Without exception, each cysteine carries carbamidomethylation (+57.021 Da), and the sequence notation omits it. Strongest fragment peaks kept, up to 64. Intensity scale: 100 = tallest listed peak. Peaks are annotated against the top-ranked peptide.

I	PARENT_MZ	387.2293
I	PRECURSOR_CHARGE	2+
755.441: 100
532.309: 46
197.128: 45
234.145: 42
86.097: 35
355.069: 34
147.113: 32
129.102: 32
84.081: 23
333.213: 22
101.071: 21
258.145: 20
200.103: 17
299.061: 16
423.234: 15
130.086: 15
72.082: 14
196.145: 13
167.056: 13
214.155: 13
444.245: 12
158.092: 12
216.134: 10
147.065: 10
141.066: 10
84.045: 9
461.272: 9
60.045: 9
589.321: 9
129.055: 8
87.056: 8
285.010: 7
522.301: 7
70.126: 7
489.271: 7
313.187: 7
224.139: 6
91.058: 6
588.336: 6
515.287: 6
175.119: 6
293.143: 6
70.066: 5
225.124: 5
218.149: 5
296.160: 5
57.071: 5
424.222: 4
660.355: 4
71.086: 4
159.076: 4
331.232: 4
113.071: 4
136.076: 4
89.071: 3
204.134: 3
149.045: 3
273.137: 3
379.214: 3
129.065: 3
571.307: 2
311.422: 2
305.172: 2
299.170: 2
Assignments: 147.113 is y1, 234.145 is y2, 333.213 is y3, 461.272 is y4, 532.309 is y5, 313.187 is b3, 129.102 is y1-H2O, 130.086 is y1-NH3, 216.134 is y2-H2O, 444.245 is y4-NH3, 515.287 is y5-NH3, 258.145 is y5-NH3^2+, 224.139 is b2-H2O, 225.124 is b2-NH3, 296.160 is b3-NH3, 423.234 is b4-H2O, 424.222 is b4-NH3, 522.301 is b5-H2O, 101.071 is a1, 214.155 is a2, 200.103 is int. AQ, 299.170 is int. AQV, 60.045 is imm(S), 72.082 is imm(V), 84.045 is imm(Q-NH3), 84.081 is imm(K-NH3), 86.097 is imm(L/I)
Putative peptide: QLAQVSK
Est. probability: 99%
Lower-ranked matches: none
Modifications: none
Monoisotopic mass: 772.4443 Da
Bond coverage: 5 of 6
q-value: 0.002

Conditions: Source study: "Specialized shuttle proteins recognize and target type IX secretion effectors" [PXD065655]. Sample organism: Flavobacterium johnsoniae. The study asks which PorP/SprF-like shuttle proteins recognize Type B C-terminal domains (CTDs) of type IX secretion substrates in Flavobacterium johnsoniae. Strains producing sfGFP fused to various CTDs, or periplasmic sfGFP as a control, were cross-linked and anti-GFP pull-downs were analysed by label-free quantitative proteomics, with three biological replicates each injected three times. Experimental condition: strain: CJ1827 (streptomycin-resistant derivative of ATCC 17061); material: cell lysate; medium: Casitone Yeast Extract (CYE); extract: anti-GFP co-immunoprecipitation after DSSO cross-linking. Proteins were cut into peptides with trypsin. Acquired on Q Exactive Plus. The peak lists were processed by MaxQuant, which moves fragments of known charge to their 1+ m/z.